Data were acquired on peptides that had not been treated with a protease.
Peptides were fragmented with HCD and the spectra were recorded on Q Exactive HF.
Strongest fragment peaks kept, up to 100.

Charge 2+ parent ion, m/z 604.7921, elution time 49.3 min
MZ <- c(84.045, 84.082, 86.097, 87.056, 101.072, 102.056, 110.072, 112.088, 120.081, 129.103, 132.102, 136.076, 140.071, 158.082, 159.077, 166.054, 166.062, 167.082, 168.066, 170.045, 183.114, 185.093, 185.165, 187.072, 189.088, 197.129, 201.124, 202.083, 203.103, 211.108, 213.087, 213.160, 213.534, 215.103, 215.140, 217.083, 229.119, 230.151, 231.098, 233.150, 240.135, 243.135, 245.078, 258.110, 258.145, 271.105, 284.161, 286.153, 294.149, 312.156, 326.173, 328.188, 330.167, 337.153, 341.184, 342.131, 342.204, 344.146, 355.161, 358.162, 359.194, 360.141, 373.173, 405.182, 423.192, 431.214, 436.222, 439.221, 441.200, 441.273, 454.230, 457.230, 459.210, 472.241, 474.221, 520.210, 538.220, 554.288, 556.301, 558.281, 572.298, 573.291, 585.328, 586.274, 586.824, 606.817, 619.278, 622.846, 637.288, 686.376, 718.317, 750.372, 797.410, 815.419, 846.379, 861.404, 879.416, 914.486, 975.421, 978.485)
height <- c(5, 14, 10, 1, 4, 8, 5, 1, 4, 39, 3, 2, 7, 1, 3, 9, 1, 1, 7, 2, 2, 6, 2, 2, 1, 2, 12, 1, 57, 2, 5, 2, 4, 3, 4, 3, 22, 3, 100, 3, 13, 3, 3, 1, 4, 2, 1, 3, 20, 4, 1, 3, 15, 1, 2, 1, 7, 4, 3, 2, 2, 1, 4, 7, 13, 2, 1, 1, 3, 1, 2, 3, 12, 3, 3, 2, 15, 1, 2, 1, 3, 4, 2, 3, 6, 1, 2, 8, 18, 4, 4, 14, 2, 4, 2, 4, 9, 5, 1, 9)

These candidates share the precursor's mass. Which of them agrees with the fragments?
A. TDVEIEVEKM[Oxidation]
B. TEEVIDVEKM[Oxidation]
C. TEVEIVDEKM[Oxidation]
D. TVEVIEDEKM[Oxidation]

C
Match counts for b and y ions: 5 for A, 10 for B, 12 for C and 7 for D.

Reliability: 99%
Annotated peaks: 84.05 is E-H2O immonium | 84.08 is K-NH3 immonium | 86.10 is L/I immonium | 102.06 is E immonium | 166.05 is y1 | 185.17 is int. IV-CO | 201.12 is int. EV-CO | 203.10 is a2 | 211.11 is int. EV-H2O | 213.09 is b2-H2O | 213.16 is int. IV | 215.10 is int. VD | 215.14 is int. EI-CO | 217.08 is int. DE-CO | 229.12 is int. EV | 230.15 is y2-CH4SO | 231.10 is b2 | 240.14 is int. EK-H2O | 243.14 is int. EI | 245.08 is int. DE | 258.15 is int. EK | 294.15 is y2 | 312.16 is b3-H2O | 328.19 is int. IVD | 330.17 is b3 | 342.20 is int. VEI | 344.15 is int. VDE | 355.16 is int. DEK-H2O | 358.16 is int. EVE | 359.19 is y3-CH4SO | 373.17 is int. DEK | 405.18 is y3-H2O | 423.19 is y3 | 431.21 is a4 | 441.20 is b4-H2O | 441.27 is int. VEIV | 457.23 is int. EIVD | 459.21 is b4 | 472.24 is int. VDEK | 474.22 is y4-CH4SO | 520.21 is y4-H2O | 538.22 is y4 | 554.29 is b5-H2O | 572.30 is b5 | 573.29 is y5-CH4SO | 619.28 is y5-H2O | 637.29 is y5 | 686.38 is y6-CH4SO | 750.37 is y6 | 815.42 is y7-CH4SO | 861.40 is y7-H2O | 879.42 is y7 | 914.49 is y8-CH4SO | 978.49 is y8